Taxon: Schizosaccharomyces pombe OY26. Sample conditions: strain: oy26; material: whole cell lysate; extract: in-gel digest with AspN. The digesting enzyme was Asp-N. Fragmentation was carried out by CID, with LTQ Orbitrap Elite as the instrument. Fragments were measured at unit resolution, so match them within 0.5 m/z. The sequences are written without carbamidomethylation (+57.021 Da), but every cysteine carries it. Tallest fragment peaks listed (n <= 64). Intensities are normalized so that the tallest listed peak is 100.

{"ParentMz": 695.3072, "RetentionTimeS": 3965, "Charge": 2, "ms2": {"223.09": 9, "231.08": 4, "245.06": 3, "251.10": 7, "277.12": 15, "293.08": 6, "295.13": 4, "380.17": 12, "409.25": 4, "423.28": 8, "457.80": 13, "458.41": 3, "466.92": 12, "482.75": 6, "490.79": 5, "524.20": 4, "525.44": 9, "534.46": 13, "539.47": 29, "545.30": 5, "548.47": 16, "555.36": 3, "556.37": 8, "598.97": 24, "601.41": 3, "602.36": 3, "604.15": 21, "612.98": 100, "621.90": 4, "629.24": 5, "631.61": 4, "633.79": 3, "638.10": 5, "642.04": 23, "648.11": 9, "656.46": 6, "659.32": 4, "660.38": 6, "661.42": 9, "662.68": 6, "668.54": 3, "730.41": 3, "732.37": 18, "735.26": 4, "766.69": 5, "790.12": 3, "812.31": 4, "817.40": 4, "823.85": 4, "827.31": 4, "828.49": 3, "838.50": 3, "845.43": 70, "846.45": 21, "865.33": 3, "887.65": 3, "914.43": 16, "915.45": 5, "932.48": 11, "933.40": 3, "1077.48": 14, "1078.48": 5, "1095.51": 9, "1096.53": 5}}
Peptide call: DEAAHHAISYEF, 99%
Modifications: none; Precursor mass error: +0.1 ppm; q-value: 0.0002; Organism: Schizosaccharomyces pombe; Precursor neutral mass: 1388.600 Da
Assignments: {"245.06": "b2", "277.12": "y2-H2O", "295.13": "y2", "466.92": "b9²⁺", "524.20": "b5", "545.30": "y4", "548.47": "b10²⁺", "612.98": "b11²⁺", "661.42": "b6", "732.37": "b7", "817.40": "a8", "845.43": "b8", "846.45": "b8 13C", "914.43": "b9-H2O", "915.45": "b9-H2O 13C", "932.48": "b9", "933.40": "b9 13C", "1077.48": "b10-H2O", "1078.48": "b10-H2O 13C", "1095.51": "b10", "1096.53": "b10 13C"}